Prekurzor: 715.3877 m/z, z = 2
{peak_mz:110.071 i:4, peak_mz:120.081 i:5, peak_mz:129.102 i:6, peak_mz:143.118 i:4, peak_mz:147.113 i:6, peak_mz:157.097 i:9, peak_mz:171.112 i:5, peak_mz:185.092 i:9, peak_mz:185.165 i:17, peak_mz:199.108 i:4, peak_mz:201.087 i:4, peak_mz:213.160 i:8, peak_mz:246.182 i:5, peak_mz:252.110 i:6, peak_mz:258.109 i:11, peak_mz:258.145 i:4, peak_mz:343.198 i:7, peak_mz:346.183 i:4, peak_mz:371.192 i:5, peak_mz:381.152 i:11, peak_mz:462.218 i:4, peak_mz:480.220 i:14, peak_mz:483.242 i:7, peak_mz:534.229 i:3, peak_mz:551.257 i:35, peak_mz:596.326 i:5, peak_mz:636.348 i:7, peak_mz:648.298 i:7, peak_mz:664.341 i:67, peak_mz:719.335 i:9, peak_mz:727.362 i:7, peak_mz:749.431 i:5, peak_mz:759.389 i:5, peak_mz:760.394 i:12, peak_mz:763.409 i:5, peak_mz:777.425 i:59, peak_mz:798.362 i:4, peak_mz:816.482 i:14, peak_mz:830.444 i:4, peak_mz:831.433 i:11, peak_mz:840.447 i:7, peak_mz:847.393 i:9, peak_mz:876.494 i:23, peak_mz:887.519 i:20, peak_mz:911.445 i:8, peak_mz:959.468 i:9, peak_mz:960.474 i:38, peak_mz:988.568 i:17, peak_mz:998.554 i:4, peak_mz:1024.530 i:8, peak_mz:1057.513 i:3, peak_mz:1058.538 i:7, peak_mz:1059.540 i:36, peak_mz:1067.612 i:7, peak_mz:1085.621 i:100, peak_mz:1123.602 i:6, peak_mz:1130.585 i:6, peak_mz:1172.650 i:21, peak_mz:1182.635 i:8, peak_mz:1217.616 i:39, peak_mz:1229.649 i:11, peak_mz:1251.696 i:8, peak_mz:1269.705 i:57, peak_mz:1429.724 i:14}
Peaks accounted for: 129.102: y1-H2O | 147.113: y1 | 185.165: a2 | 213.160: b2 | 258.145: y2-H2O | 462.218: y4 | 648.298: y5 | 719.335: y6 | 847.393: y7 | 960.474: y8 | 1130.585: y10 | 1217.616: y11
Leading candidate: IVSGLIQAWGEEK
Certainty: 0.99
PTMs: none | Mass error: -0.3 ppm | Backbone bonds with an ion: 8 of 12

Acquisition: The sample was digested using trypsin. Mass spectrometer used: Orbitrap Exploris 480.